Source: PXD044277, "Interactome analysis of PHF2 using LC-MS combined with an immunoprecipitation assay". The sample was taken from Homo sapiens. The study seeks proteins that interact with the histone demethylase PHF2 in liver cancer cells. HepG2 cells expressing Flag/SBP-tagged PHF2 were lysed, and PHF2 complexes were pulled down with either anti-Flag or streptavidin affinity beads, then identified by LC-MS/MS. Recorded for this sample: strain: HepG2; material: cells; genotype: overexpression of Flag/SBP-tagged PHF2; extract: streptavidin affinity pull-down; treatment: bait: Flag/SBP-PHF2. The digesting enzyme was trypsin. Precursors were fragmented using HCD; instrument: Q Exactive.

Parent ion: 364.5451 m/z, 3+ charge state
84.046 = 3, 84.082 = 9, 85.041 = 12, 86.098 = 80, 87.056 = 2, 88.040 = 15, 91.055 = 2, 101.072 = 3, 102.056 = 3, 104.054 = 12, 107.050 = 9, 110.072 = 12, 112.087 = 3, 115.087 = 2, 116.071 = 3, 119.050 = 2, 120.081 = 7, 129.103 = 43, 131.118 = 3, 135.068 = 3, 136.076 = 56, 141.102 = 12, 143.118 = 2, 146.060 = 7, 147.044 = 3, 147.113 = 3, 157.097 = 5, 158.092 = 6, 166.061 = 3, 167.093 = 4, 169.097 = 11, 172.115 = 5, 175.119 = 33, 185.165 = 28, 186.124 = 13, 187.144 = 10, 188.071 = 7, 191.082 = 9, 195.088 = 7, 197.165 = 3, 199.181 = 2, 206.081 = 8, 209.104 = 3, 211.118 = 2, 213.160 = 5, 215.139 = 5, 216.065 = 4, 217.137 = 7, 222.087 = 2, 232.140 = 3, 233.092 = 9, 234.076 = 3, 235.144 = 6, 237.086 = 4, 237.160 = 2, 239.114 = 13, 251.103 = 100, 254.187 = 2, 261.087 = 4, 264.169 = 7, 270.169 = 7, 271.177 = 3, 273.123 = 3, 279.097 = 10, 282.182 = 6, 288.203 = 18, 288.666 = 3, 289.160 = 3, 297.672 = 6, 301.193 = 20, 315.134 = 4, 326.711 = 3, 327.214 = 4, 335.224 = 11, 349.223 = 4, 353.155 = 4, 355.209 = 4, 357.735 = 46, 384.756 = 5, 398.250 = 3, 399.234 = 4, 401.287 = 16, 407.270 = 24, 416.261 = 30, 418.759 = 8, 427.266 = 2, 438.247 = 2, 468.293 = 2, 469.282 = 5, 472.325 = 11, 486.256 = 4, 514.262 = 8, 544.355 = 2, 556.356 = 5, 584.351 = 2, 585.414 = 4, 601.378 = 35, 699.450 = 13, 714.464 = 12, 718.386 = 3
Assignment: DYVLK[+57.0215]QIR, probable
Precursor mass error: -0.0 ppm | Share of listed intensity explained: 55% | Bonds covered: 6 of 7 | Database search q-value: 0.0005 | Taxon: Homo sapiens
Fragment matches: 84.05 immonium Q-NH3, 86.10 immonium L/I, 88.04 a1, 101.07 immonium Q, 112.09 immonium R-NH3, 136.08 immonium Y, 158.09 y1-NH3, 175.12 y1, 185.17 int(VL-CO), 213.16 int(VL), 251.10 a2, 261.09 b2-H2O, 271.18 y2-NH3, 279.10 b2, 288.20 y2, 301.19 y4++, 349.22 y5-NH3++, 357.74 y5++, 398.25 y3-H2O, 399.23 y3-NH3, 407.27 y6++, 416.26 y3, 427.27 int(LK[+57.0215]Q), 584.35 y4-NH3, 601.38 y4, 714.46 y5